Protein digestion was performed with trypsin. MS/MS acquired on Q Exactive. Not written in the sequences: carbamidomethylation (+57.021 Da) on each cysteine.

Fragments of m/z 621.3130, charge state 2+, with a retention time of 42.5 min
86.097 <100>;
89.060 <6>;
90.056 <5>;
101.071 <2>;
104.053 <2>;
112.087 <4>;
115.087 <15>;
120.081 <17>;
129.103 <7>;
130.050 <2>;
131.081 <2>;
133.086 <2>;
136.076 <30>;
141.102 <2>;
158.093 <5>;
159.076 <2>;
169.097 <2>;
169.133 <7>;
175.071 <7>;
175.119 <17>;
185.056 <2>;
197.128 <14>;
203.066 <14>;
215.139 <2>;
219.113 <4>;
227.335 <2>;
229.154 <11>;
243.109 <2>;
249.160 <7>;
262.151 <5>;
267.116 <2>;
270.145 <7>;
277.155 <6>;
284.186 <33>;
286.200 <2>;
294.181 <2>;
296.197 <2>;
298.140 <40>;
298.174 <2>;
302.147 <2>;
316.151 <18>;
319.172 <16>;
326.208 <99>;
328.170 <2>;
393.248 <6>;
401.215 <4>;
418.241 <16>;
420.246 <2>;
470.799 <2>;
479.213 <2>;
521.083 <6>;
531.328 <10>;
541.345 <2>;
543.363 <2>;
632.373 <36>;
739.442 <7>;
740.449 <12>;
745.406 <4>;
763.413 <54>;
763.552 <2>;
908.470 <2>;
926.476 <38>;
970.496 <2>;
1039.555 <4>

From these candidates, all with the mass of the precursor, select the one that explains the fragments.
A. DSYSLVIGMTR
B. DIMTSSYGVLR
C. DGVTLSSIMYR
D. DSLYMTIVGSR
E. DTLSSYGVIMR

D (DSLYMTIVGSR). b and y ions that find a matching peak: 3 for A, 1 for B, 2 for C, 12 for D and 1 for E.

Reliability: 0.99
What each peak is: 86.10 immonium L/I | 104.05 immonium M | 112.09 immonium R-17 | 136.08 immonium Y | 158.09 y1-17 | 175.07 a2 | 175.12 y1 | 185.06 b2-18 | 197.13 internal TI-18 | 203.07 b2 | 215.14 internal TI | 249.16 internal LY-28 | 262.15 y2 | 277.16 internal LY | 298.14 b3-18 | 302.15 y3-17 | 316.15 b3 | 319.17 y3 | 401.22 y4-17 | 418.24 y4 | 479.21 b4 | 531.33 y5 | 632.37 y6 | 745.41 y7-18 | 763.41 y7 | 908.47 y8-18 | 926.48 y8 | 1039.56 y9